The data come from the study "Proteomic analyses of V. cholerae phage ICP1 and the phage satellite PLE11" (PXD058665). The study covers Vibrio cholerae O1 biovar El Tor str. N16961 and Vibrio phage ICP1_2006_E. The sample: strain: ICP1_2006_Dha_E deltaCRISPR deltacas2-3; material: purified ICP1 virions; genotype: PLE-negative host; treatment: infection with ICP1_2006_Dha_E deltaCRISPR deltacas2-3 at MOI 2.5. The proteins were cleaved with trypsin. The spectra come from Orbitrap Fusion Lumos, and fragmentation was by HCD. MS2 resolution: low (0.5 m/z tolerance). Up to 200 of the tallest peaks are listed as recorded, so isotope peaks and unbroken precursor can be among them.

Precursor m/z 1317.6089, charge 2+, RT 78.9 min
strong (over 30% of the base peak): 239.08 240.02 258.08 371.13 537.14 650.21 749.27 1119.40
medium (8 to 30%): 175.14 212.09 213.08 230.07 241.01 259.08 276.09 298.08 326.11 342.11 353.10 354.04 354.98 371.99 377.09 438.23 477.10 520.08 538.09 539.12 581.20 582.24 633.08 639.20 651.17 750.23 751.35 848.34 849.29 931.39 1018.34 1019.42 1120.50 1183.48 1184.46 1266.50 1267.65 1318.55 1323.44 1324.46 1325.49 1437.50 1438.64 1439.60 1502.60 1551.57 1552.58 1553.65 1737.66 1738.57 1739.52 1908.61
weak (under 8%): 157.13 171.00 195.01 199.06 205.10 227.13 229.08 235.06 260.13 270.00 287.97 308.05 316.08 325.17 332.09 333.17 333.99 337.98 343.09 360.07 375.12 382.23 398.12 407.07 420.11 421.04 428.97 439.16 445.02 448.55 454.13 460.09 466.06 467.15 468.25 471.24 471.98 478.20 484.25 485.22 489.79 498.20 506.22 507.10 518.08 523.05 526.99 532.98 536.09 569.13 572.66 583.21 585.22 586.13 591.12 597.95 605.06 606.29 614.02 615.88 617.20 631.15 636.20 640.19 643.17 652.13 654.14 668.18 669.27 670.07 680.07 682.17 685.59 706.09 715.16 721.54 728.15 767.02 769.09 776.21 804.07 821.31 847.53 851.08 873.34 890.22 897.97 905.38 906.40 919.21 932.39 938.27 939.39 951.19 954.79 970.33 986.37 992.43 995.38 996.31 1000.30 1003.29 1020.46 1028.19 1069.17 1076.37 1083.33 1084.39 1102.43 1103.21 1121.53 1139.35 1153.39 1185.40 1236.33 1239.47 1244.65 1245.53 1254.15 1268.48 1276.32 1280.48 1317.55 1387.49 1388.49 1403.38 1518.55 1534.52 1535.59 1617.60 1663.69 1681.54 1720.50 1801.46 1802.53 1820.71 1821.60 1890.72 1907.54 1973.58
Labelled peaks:
* 175.14 = y1 +R
* 276.09 = y2 +T
* 377.09 = y3 +T
* 537.14 = y4 +C(cam)
* 650.21 = y5 +L
* 749.27 = y6 +V
* 848.34 = y7 +V
* 995.38 = y8 +M(ox)
* 1183.48 = y10 +TS
* 1018.34 = y18++
* 258.08 = b2 +QE
* 371.13 = b3 +I
* 484.25 = b4 +I
* 1552.58 = b14
* 360.07 = y3-NH3
* 520.08 = y4-NH3
* 353.10 = b3-H2O
* 467.15 = b4-NH3
* 581.20 = b5-H2O
* 668.18 = b6-H2O
* 873.34 = b8-NH3
* 1534.52 = b14-H2O
* 1535.59 = b14-NH3
* 230.07 = a2
* 371.99 = b3 isotope
* 538.09 = y4 isotope
* 651.17 = y5 isotope
* 750.23 = y6 isotope
* 1184.46 = y10 isotope
* 1553.65 = b14 isotope
ID: QEIIDSM(ox)GENNGFTSM(ox)VVLC(cam)TTR [99%]
Chemical formula: C107H176N30O41S3
Calculated monoisotopic mass: 2633.1771 Da
Precursor error: +9.9 ppm
Order not fixed by the main ion series: Q1-E2, S6-F13